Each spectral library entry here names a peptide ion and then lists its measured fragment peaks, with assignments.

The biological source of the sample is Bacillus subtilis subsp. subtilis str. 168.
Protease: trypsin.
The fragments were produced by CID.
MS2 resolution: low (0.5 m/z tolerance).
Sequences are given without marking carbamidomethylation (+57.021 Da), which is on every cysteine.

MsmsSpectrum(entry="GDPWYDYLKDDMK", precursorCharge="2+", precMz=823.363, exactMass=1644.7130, ions={278.14: (388, "y_2+"), 415.29: 143, 416.30: 127, 508.26: (270, "y_4+"), 514.37: 146, 562.34: 253, 602.34: (716, "b_5-NH3+"), 603.46: (128, "b_5-NH3+ 13C"), 619.47: 217, 636.44: (273, "y_5+"), 648.52: 114, 659.22: 127, 689.21: 135, 715.52: 211, 728.43: (254, "y_11-H2O++"), 731.28: 135, 734.27: (203, "b_6+"), 737.49: (9999, "y_11++"), 738.40: 136, 742.66: 117, 745.50: 141, 749.47: (220, "y_6+"), 772.57: 433, 773.48: 140, 792.06: 156, 801.10: 259, 805.41: 407, 814.26: 582, 873.47: 200, 897.43: (265, "b_7+"), 900.56: 387, 901.54: 134, 912.53: (600, "y_7+"), 913.63: (215, "y_7+ 13C"), 930.79: 135, 971.69: 250, 972.65: 136, 998.79: 212, 1009.77: 122, 1010.55: 267, 1027.62: (552, "y_8+"), 1042.72: 306, 1043.72: 375, 1081.64: 138, 1099.61: 278, 1100.74: 247, 1132.68: 729, 1172.73: 119, 1190.60: (940, "y_9+"), 1191.59: (291, "y_9+ 13C"), 1196.65: 839, 1197.59: 193, 1200.72: 203, 1201.78: 168, 1253.73: 126, 1290.84: 218, 1291.92: 401, 1292.76: 118, 1327.67: 170, 1368.68: (1028, "b_11+"), 1369.76: (157, "b_11+ 13C"), 1376.79: 126, 1399.87: 242, 1499.93: 148})
Reliability: high